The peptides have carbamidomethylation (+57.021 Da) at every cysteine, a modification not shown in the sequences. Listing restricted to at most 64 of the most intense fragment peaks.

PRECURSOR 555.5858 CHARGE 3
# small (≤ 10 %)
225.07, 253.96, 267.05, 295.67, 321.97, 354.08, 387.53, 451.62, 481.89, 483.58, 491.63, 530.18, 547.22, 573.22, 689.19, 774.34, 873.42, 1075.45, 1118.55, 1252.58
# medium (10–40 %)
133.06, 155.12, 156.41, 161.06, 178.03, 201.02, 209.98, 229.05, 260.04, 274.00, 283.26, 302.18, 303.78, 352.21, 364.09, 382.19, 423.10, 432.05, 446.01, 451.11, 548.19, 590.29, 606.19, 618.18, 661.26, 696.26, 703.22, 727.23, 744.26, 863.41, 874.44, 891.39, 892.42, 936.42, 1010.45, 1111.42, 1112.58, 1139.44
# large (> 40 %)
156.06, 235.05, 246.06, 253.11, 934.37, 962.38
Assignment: CICRPGFAPSHEPH (high, 99%)
Modified residues: only the fixed ones; Mass error: +0.5 ppm; Explained intensity: 57%; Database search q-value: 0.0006
Annotation: a1 (133.06); y1 (156.06); y2-H2O (235.05); a2 (246.06); y2 (253.11); b2 (274.00); b4++ (295.67); y5++ (303.78); y6++ (352.21); y3 (382.19); y7++ (387.53); b8++ (481.89); b9++ (530.18); b4-NH3 (573.22); b4 (590.29); y5 (606.19); y12++ (696.26); y6 (703.22); b6 (744.26); y7 (774.34); b7-H2O (873.42); b7 (891.39); b7 iso1 (892.42); b8 (962.38); y10 (1075.45); a10 (1118.55)

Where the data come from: Proteolytic enzyme: trypsin. The method of fragmentation was HCD. The fragment scans are low resolution (about ±0.5 m/z).